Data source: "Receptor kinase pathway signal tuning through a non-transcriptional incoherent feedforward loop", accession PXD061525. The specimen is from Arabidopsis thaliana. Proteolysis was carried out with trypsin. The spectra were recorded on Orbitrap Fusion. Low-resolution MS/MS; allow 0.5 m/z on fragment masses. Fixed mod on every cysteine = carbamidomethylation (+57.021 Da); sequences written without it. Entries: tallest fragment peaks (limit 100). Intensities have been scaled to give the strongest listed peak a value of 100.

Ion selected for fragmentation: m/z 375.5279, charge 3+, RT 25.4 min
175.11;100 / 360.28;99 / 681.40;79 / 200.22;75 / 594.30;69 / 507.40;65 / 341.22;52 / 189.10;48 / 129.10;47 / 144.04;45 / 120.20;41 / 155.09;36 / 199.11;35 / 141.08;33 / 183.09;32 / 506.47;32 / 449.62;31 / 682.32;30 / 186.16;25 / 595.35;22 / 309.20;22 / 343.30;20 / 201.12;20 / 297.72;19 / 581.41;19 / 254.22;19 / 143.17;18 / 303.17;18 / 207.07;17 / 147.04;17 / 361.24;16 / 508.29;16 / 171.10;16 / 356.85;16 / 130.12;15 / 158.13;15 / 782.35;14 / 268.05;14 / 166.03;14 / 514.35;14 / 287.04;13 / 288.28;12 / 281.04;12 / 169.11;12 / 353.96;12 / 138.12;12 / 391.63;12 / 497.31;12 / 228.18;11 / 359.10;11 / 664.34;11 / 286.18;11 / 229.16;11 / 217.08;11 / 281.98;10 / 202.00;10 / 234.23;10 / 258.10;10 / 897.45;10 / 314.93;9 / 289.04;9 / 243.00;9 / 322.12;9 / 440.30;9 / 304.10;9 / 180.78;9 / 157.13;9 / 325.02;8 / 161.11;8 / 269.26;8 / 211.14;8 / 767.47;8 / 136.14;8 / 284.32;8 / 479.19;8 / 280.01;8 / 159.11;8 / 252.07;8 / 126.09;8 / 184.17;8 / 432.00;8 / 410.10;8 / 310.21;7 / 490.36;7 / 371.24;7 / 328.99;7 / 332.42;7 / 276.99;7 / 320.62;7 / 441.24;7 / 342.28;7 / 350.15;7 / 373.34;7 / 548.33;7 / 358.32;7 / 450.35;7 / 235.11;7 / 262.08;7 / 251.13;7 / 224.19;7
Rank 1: NLDTSSFGKR
Reliability: 99%
Elemental formula: C47H77N15O17
Intensity explained: 47%
Labelled peaks:
- 120.20: immonium F
- 157.13: y1-H2O+
- 158.13: y1-NH3+
- 175.11: y1+
- 180.78: y3++
- 199.11: y5+++
- 200.22: a2+
- 211.14: b2-NH3+
- 228.18: b2+
- 254.22: y4++
- 286.18: y2-NH3+
- 297.72: y5++
- 303.17: y2+
- 341.22: y6++
- 360.28: y3+
- 361.24: y3+ iso1
- 449.62: y8++
- 490.36: y4-NH3+
- 507.40: y4+
- 508.29: y4+ iso1
- 594.30: y5+
- 595.35: y5+ iso1
- 681.40: y6+
- 682.32: y6+ iso1
- 782.35: y7+
- 897.45: y8+